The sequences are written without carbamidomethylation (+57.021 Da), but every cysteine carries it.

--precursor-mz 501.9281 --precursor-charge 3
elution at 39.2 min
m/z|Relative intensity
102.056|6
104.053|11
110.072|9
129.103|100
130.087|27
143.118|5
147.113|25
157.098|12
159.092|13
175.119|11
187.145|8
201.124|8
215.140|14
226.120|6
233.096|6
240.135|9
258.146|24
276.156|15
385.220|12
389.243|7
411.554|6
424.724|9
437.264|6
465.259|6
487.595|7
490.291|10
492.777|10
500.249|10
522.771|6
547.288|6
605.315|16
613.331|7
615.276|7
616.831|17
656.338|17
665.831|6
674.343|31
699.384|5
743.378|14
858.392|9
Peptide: (carb)-LDLRDDKDTIEK, 90%
Modified residues: carbamylation on the N-terminus
Monoisotopic mass: 1502.7577 Da
Mass error: +3.2 ppm
Bonds covered: 8 of 11
Measured neutral mass: 1502.762 Da
Fragment assignments: immonium E at 102.056; a1 at 129.103; y1-NH3 at 130.087; y1 at 147.113; b1 at 157.098; int. TI-CO at 187.145; int. TI at 215.140; y2-H2O at 258.146; y2 at 276.156; int. DLR at 385.220; y3 at 389.243; y10(3+) at 411.554; y7(2+) at 424.724; y4 at 490.291; int. DLRD at 500.249; y5 at 605.315; y10(2+) at 616.831; b5 at 656.338; y11-NH3(2+) at 665.831; y11(2+) at 674.343

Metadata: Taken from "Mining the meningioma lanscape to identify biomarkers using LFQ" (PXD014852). The sample was sourced from Homo sapiens. Experimental condition: material: brain tumor tissue; clinical group: meningioma. The digest was prepared with trypsin. Tandem mass spectra were obtained on Q Exactive by means of HCD fragmentation.